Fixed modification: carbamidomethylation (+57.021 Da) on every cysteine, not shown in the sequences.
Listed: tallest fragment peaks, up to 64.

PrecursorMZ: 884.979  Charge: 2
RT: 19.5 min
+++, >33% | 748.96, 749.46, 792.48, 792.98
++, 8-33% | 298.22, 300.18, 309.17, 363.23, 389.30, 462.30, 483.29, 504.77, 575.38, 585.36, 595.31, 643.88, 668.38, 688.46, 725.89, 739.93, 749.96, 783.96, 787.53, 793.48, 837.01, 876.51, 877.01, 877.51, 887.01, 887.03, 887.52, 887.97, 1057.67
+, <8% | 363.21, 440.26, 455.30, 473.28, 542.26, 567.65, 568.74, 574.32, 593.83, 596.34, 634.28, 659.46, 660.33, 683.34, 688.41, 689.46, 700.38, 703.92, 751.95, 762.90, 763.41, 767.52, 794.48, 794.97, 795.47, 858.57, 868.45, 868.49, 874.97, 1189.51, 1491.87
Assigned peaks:
ion	m/z
y3	363.23
y4	462.30
y5	575.38
y6	688.46
y7	787.53
y8	858.57
y11	1057.67
y13²⁺	643.88
y14²⁺	700.38
y15²⁺	748.96
y16²⁺	792.48
b5	483.29
y15-H2O²⁺	739.93
a5	455.30
y6 M+1	689.46
ID: NASPINDGAAAVILVSEK (prob. 99%)
PTMs: none | Chemical formula: C76H129N21O27 | Monoisotopic mass: 1767.9367 Da | Share of listed intensity explained: 31% | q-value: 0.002 | Protein match: Acetyl-CoA acetyltransferase (ERG10, P41338) | Precursor neutral mass: 1767.943 Da | Order taken from the database: N1-A2, N6-D7, G8-A10, S16-K18

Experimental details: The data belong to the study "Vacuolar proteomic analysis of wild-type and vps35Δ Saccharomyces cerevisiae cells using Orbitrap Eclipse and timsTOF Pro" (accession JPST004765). Taxon: Saccharomyces cerevisiae. Sample conditions: strain: BY4741; material: isolated vacuoles; genotype: wild type; time: stationary phase. Proteins were proteolysed with trypsin. Low-resolution MS/MS; allow 0.5 m/z on fragment masses.